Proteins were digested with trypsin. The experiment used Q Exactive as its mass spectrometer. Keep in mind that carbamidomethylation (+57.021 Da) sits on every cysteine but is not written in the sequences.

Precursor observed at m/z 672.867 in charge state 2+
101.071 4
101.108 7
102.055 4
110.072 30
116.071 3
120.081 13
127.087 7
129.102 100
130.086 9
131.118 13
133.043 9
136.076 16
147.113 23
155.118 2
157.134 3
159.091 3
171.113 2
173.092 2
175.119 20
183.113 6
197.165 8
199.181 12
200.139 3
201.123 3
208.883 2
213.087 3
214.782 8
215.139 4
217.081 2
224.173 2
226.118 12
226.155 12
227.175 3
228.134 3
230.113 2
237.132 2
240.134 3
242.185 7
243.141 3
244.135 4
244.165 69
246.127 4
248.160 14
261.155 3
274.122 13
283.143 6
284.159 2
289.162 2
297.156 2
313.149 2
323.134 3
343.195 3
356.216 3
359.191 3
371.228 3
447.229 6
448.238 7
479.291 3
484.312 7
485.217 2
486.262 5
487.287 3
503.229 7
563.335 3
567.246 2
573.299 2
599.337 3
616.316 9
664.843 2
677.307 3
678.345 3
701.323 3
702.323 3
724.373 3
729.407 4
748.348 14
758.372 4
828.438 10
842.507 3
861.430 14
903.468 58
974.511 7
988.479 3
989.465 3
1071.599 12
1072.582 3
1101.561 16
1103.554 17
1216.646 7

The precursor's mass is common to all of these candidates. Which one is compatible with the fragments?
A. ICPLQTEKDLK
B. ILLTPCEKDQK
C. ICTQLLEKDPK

Candidate C.

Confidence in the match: 0.99
Peak identities:
imm. Q: 101.071
imm. K: 101.108
imm. E: 102.055
y1-H2O: 129.102
y1-NH3: 130.086
imm. C(cam): 133.043
y1: 147.113
y2-H2O: 226.155
y2: 244.165
a2: 246.127
b2: 274.122
internal-TQL: 343.195
internal-LLE: 356.216
y3: 359.191
internal-LEK: 371.228
internal-LLEK: 484.312
b4-H2O: 485.217
y4: 487.287
b4: 503.229
b5: 616.316
y7: 842.507
y9: 1071.599
b9: 1101.561